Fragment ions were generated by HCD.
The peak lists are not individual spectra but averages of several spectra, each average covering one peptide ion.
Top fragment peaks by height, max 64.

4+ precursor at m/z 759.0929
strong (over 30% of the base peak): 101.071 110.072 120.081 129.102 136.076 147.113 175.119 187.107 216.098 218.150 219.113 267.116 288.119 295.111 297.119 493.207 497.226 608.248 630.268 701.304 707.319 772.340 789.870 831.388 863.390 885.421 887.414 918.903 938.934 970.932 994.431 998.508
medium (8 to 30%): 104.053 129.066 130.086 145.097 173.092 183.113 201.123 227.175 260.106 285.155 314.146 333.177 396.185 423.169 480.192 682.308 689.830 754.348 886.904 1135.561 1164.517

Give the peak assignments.
267.116 = a2, 136.076 = imm Y, 101.071 = imm Q, 863.390 = y15^2, 772.340 = y7, 970.932 = y17^2, 129.102 = y1-H2O, 789.870 = y14^2, 885.421 = y8, 218.150 = y2, 288.119 = TAD internal, 630.268 = y5, 994.431 = b9, 110.072 = imm H, 493.207 = y4, 701.304 = y6, 147.113 = y1, 707.319 = b6, 608.248 = b5, 998.508 = y9, 216.098 = SQ internal, 831.388 = y15-CH4SO^2, 938.934 = y17-CH4SO^2, 187.107 = VS internal, 918.903 = y16-NH3^2, 295.111 = b2, 314.146 = QGQ internal, 754.348 = y13^2, 227.175 = LL internal, 201.123 = y2-NH3, 173.092 = TA internal, 130.086 = y1-NH3, 423.169 = b3, 1135.561 = y10, 145.097 = TA-CO internal, 689.830 = y12^2, 285.155 = GQV internal, 260.106 = MQ internal, 104.053 = imm M, 333.177 = y3, 480.192 = b4

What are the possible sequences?
1. YMQGQVTADVSQM(ox)AEDQHLLAAHC(cam)DAK (99%)